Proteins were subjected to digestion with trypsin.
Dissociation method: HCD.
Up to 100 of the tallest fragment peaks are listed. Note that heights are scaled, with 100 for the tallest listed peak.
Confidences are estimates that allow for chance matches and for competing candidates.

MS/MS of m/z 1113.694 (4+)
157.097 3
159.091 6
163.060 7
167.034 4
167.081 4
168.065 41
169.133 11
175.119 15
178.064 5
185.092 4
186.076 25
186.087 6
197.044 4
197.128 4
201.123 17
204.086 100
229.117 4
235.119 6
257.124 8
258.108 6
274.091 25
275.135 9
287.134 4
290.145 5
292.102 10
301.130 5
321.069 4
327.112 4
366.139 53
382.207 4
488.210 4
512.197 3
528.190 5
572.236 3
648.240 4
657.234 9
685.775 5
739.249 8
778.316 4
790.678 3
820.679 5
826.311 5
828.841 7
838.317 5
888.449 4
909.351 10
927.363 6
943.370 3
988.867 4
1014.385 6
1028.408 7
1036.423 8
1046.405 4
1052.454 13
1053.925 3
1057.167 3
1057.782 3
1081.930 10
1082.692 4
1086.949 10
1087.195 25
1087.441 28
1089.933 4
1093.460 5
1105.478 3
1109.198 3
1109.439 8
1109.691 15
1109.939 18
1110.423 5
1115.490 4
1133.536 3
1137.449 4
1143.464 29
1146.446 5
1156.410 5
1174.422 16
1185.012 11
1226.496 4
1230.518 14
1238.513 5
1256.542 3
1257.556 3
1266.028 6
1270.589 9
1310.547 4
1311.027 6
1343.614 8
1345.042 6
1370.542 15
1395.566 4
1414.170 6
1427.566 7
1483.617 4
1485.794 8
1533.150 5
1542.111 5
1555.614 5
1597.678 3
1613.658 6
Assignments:
  175.119 y1 +R
  290.145 y2 +D
  739.249 y5 +C[Carbamidomethyl]C[Carbamidomethyl]E
  838.317 y6 +V
  909.351 y7 +A
  1046.405 y8 +H
  1143.464 y9 +P
  572.236 y9²⁺
  1256.542 y10 +L
  1081.930 y18²⁺
  1238.513 y21²⁺ +P[Oxidation]SL
  229.117 b2 +DI
  826.311 b7
  927.363 b8 +T
  1014.385 b9 +S
  1174.422 b10 +C[Carbamidomethyl]
  1370.542 b12 +PV
  685.775 b12²⁺
  1427.566 b13 +G
  1555.614 b14 +Q
  778.316 b14²⁺
  828.841 b15²⁺ +T
  988.867 b17²⁺ +C[Carbamidomethyl]C[Carbamidomethyl]
  1028.408 y8-H2O
  1156.410 b10-H2O
  201.123 a2
  1109.198 precursor-H2O⁴⁺
  1109.439 precursor-NH3⁴⁺
  287.134 internal GQT
  382.207 internal PVGQ
  159.091 imm(W)
  1109.691 precursor-NH3⁴⁺ 13C
  1109.939 precursor-NH3⁴⁺ 13C2
  1257.556 y10 13C
Ranked matches:
* DIGC[Carbamidomethyl]DQHTSC[Carbamidomethyl]PVGQTC[Carbamidomethyl]C[Carbamidomethyl]P[Oxidation]SLGGSWAC[Carbamidomethyl]C[Carbamidomethyl]QLPHAVC[Carbamidomethyl]C[Carbamidomethyl]EDR | uncertain, 40%
* DIGC[Carbamidomethyl]DQHTSC[Carbamidomethyl]PVGQTC[Carbamidomethyl]C[Carbamidomethyl]PSLGGSW[Oxidation]AC[Carbamidomethyl]C[Carbamidomethyl]QLPHAVC[Carbamidomethyl]C[Carbamidomethyl]EDR | outside chance, 30%
Measured neutral mass: 4450.747 Da